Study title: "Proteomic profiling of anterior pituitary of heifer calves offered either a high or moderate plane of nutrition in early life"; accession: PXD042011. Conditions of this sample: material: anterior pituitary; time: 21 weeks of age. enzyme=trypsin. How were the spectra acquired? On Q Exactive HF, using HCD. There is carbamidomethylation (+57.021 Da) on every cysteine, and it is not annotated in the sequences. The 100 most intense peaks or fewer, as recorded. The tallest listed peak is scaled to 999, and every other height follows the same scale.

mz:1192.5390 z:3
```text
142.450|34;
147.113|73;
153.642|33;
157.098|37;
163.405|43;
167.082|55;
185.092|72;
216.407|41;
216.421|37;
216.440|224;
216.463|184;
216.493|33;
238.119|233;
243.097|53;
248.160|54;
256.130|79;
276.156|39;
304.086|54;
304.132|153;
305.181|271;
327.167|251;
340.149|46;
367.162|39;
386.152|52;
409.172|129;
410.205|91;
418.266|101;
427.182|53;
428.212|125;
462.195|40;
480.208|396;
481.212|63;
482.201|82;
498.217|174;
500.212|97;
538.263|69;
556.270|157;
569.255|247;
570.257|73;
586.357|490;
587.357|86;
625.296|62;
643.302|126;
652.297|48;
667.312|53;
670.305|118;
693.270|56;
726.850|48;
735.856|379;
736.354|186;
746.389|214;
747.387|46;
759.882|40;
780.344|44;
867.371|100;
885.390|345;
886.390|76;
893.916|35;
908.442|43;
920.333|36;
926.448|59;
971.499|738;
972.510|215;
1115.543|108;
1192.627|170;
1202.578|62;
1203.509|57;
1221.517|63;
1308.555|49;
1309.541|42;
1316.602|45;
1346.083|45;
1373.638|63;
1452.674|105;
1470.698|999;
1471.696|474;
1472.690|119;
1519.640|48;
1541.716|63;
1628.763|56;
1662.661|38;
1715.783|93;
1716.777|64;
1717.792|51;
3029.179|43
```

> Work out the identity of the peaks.
147.11 = y1, 248.16 = y2, 305.18 = y3, 418.27 = y4, 586.36 = y6, 746.39 = y7, 971.50 = y10, 1115.54 = y12, 1202.58 = y13, 1316.60 = y15, 1373.64 = y16, 1470.70 = y17, 735.86 = y17²⁺, 1541.72 = y18, 1628.76 = y19, 1715.78 = y20, 1346.08 = y31²⁺, 243.10 = b2, 340.15 = b3, 427.18 = b4, 498.22 = b5, 569.26 = b6, 670.31 = b7, 885.39 = b9, 1452.67 = y17-H2O, 726.85 = y17-H2O²⁺, 409.17 = b4-H2O, 480.21 = b5-H2O, 652.30 = b7-H2O, 780.34 = b8-H2O, 867.37 = b9-H2O, 157.10 = int PS-CO, 167.08 = int PS-H2O, 185.09 = int PS, 238.12 = int PSA-H2O, 256.13 = int PSA, 327.17 = int PSAA, 428.21 = int PSAAT, 556.27 = int PSAATQ, 481.21 = b5-H2O 13C, 570.26 = b6 13C, 587.36 = y6 13C, 736.35 = y17²⁺ 13C, 747.39 = y7 13C, 886.39 = b9 13C, 972.51 = y10 13C, 1471.70 = y17 13C, 1472.69 = y17 13C2, 1716.78 = y20 13C, 1717.79 = y20 13C2

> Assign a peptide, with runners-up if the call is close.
{"(ac)-AEPSAATQSPSVSSSSSGAESSAPGGGSGSPGACPALGTK": 0.99}

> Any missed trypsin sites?
None present.

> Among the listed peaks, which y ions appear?
y1, y2, y3, y4, y6, y7, y10, y12, y13, y15, y16, y17, y18, y19, y20 and y31.

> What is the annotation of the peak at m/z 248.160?
Ion: y2. m/z: 248.160. Corresponds to the last 2 residues (TK), charge 1+.